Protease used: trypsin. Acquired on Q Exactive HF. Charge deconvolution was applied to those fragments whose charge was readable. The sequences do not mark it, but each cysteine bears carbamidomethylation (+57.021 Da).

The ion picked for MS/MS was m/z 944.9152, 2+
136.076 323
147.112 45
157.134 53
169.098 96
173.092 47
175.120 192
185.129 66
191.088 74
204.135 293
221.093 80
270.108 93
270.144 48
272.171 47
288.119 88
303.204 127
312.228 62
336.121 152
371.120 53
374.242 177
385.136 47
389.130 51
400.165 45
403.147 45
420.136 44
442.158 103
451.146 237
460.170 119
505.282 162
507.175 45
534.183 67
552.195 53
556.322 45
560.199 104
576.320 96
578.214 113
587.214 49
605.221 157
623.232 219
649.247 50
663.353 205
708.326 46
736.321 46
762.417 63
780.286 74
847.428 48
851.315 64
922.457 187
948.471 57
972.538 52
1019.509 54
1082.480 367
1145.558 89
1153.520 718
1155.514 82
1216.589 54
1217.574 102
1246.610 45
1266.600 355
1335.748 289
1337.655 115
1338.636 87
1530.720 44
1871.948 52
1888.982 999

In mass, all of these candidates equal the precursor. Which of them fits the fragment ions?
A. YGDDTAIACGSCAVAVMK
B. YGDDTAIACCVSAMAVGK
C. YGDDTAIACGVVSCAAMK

B
In terms of matched b and y ions, the counts are 12 for A, 19 for B and 12 for C.

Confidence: secure, 99%
Assignments: 136.076 -> immonium Y, 147.112 -> y1, 157.134 -> internal-AI-CO, 173.092 -> internal-TA, 185.129 -> internal-AI, 204.135 -> y2, 221.093 -> b2, 270.108 -> internal-DTA-H2O, 288.119 -> internal-DTA, 303.204 -> y3, 336.121 -> b3, 374.242 -> y4, 389.130 -> internal-GDDT, 403.147 -> internal-DDTA, 420.136 -> internal-CCV, 451.146 -> b4, 505.282 -> y5, 534.183 -> b5-H2O, 552.195 -> b5, 576.320 -> y6, 605.221 -> b6-H2O, 623.232 -> b6, 663.353 -> y7, 708.326 -> a7, 736.321 -> b7, 762.417 -> y8, 922.457 -> y9, 1082.480 -> y10, 1153.520 -> y11, 1266.600 -> y12, 1337.655 -> y13